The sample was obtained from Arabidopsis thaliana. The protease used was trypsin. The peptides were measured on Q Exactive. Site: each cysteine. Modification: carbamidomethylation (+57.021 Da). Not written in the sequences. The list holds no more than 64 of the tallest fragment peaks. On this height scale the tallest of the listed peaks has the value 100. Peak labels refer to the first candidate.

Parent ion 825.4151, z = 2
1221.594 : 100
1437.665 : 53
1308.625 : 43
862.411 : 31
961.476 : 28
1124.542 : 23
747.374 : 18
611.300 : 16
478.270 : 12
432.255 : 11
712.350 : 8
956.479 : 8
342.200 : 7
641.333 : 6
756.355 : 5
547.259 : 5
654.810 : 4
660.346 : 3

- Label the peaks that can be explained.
  547.259 -> y4, 660.346 -> y5, 747.374 -> y6, 862.411 -> y7, 961.476 -> y8, 1124.542 -> y9, 1221.594 -> y10, 611.300 -> y10(2+), 1308.625 -> y11, 654.810 -> y11(2+), 1437.665 -> y12, 342.200 -> b3

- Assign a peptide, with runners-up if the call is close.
  LVESPYVDSIDWAR (prob. 0.99)

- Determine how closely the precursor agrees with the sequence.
  Calc. m/z 825.4121, error +3.6 ppm.

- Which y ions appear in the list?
  y4, y5, y6, y7, y8, y9, y10, y11 and y12.